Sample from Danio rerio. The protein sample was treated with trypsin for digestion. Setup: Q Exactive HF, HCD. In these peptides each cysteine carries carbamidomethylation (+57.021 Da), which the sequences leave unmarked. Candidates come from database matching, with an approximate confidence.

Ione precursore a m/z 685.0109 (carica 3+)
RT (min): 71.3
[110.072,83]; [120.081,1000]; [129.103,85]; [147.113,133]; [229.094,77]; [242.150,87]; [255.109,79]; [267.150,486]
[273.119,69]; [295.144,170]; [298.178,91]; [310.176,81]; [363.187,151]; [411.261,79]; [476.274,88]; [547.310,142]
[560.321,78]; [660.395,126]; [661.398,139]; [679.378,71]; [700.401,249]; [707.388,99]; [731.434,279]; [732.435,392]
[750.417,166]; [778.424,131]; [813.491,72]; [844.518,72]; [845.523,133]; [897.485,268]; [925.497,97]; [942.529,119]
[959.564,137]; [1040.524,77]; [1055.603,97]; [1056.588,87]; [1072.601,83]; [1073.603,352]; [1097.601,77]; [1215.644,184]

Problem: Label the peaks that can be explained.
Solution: 147.113 is y1, 310.176 is y2, 560.321 is y4, 707.388 is y5, 778.424 is y6, 925.497 is y7, 1040.524 is y8, 298.178 is b3, 411.261 is b4, 129.103 is y1-H2O, 110.072 is H immonium, 120.081 is F immonium

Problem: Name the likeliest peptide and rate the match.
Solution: LPSLINM[Oxidation]NNDFAFHLYK
Confidence in the match: 0.99
Other contenders: none
Looks chimeric with: FFNNLALALSEK, charge 2, m/z 683.87; its peaks: 295.144 is b2, 363.187 is y3, 476.274 is y4, 547.310 is y5, 660.395 is y6, 731.434 is y7, 844.518 is y8, 1072.601 is y10